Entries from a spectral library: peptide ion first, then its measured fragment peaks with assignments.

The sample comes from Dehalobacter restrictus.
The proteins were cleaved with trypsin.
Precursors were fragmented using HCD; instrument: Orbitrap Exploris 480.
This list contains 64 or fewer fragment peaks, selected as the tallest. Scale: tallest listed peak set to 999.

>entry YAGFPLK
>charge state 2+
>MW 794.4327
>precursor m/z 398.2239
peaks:
136.076/999 Imm-Y
357.250/414 y3
207.113/271 a2
632.376/233 y6
561.339/132 y5
147.113/124 y1
183.149/80 internal PL-CO
129.102/80 y1-H2O
211.144/76 internal PL
235.108/64 b2
120.081/57 Imm-F
185.107/50
260.197/49 y2
302.150/47 internal GFP
130.086/45 y1-NH3
119.049/44
147.044/42
504.319/38 y4
373.187/28 internal AGFP
292.130/26 b3
339.239/21 y3-H2O
276.135/17 internal AGF
229.155/15
458.277/15
142.159/15
411.202/14
177.102/13
672.370/11
162.091/10
133.061/10
//
Confidence: very high

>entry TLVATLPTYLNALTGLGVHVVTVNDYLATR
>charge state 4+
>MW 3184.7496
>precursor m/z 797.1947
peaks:
187.144/999 a2
215.139/854 b2
1151.604/639 y10
907.990/569 y17^2
136.076/504 Imm-Y
1052.537/410 y9
1250.674/386 y11
1057.073/334 y20^2
857.465/319 y16^2
964.534/307 y18^2
623.351/280 y5
1387.730/266 y12
314.208/262 b3
852.420/251 y7
581.366/240 b6-H2O
694.370/206 y12^2
1000.052/172 y19^2
272.161/166 internal VAT
599.377/165 b6
1114.118/164 y21^2 isotope
468.282/151 b5-H2O
171.113/145 internal VA
254.150/141 internal VAT-H2O
660.335/141 internal PTYLNA
589.298/120 internal PTYLN
385.245/120 b4
951.490/112 y8
362.171/111 internal PTY
942.527/107 b9-H2O
367.234/105 b4-H2O
486.293/105 b5
1113.617/103 y21^2
1294.201/102 y24^2
738.375/101 y6
1543.826/100 y14
110.071/98 Imm-H
199.108/97 internal PT
344.160/97 internal PTY-H2O
237.135/95 internal VH
450.271/93
460.288/92 y4
772.414/91 y14^2
228.134/90 internal LN
829.450/89
728.395/85
565.305/85
175.119/81 y1
475.256/81 internal LPTY
299.172/80 internal LNA
120.081/80
1048.568/79 y20-NH3^2
1285.690/78 y24-NH3^2
143.118/78 internal VA-CO
1195.650/77
268.166/73
347.203/73 y3
643.310/71
563.352/69
955.528/67 y18-H2O^2
447.260/65
763.445/63
863.137/63 y24^3
664.382/61
294.157/61 internal GVH
//
Confidence: very high

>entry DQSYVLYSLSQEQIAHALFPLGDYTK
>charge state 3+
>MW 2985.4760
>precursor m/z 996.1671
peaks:
793.410/999 y7
244.093/806 b2
313.114/782 b3-H2O
1259.686/617
136.076/459 Imm-Y
476.177/451 b4-H2O
720.466/417
331.126/409 b3
797.546/392
120.081/377 Imm-F
940.480/365 y8
1261.656/361 y11
1198.115/355
133.061/330
1332.690/329 y12
1060.044/322 y19^2 isotope
1169.651/322
844.492/321
517.240/318
1141.082/299 y20^2
227.103/285
607.380/283
1125.595/282 y10 isotope
943.557/273
583.273/261 y5
710.319/255
773.451/251
411.225/248 y3
129.102/248 y1-H2O
251.103/242 internal SY
1124.597/238 y10
1016.536/227 y18^2 isotope
1059.547/225 y19^2
346.177/219
455.262/203
1053.565/198 y9
738.477/193
959.488/191 y17^2
526.298/187
1388.731/187
227.067/183 b2-NH3
1535.798/182
538.359/181
414.271/179
256.130/179
625.391/174
631.378/174
494.188/171 b4
147.113/171 y1
328.168/162
448.183/161
1016.033/158 y18^2
199.108/151
702.416/146
383.193/145 internal PLGD
342.177/143
1370.716/142
1326.698/141
955.461/137
350.171/135 internal SYV
630.341/134
256.166/133
593.257/132 b5
494.296/132
//
Confidence: very high

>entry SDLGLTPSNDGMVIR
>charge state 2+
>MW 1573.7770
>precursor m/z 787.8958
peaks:
988.487/999 y9
1089.536/360 y10
575.333/207 y5
373.172/171 b4
494.748/111 y9^2
1259.642/92 y12
1045.510/72
891.435/66 y8
355.161/66 b4-H2O
458.261/65 a5
486.257/57 b5
272.161/56 internal GLT
171.113/55 internal LG
175.119/53 y1
587.303/48 b6
456.209/46
1202.621/46 y11
545.271/46 y10^2
316.150/44 b3
203.066/42 b2
569.293/42 b6-H2O
474.219/38
971.466/38 y9-NH3
215.139/34 internal LT
385.244/33 internal LGLT
286.140/32 internal DLG
271.129/32
804.402/32 y7
314.135/29
690.361/28 y6
468.245/27 b5-H2O
384.212/27
298.140/26 b3-H2O
970.475/26 y9-H2O
328.150/23
438.198/23
441.233/22
429.199/22
284.198/22 internal LGL
345.177/22 a4
143.118/21 internal LG-CO
551.281/21
536.265/21 y10-H2O^2
304.114/20
559.309/20 a6
288.204/18 y2
1071.525/17 y10-H2O
260.089/17
387.272/17 y3
121.061/17
621.315/16 y12-H2O^2
327.166/16
440.251/16
254.150/16 internal GLT-H2O
367.234/15
592.808/15 y11-H2O^2
677.860/15 y13-H2O^2
542.282/15
229.118/15 internal DL
414.163/14 internal PSND
239.176/14
1241.632/14 y12-H2O
372.176/14
778.887/13 precursor-H2O^2
//
Confidence: very high

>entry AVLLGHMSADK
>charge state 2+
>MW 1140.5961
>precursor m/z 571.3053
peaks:
143.118/999 a2
745.329/976 y7
201.123/976
171.113/823 b2
740.901/711
858.413/665 y8
971.498/543 y9
284.197/442 b3
175.119/422
129.102/389 y1-H2O
147.113/340 y1
683.387/336
589.835/323
110.071/314 Imm-H
551.249/297 y5
486.252/277 y9^2
120.081/276
295.185/272
740.399/261
294.182/245
688.307/241 y6
420.209/236 y4
276.135/218
199.181/209
130.086/192 y1-NH3
429.711/179 y8^2
373.168/176 y7^2
229.119/175
682.886/167
157.133/155
599.223/142
589.335/138
180.102/135
197.128/132
882.432/129
540.303/119
195.088/118 internal GH
639.872/118
239.176/106
543.289/105
712.307/103
165.102/103
262.140/100 y2
825.391/100
308.172/98 internal LGH
326.128/98 internal GHM
764.423/94
227.103/90
731.895/89
553.347/88
682.385/87
554.333/84
539.802/82
344.658/82 y6^2
413.162/80 internal GHMS
739.897/78
136.076/74
169.133/73
639.378/72
552.298/72
203.067/69
358.209/69
664.327/69
141.102/68
//
Confidence: very high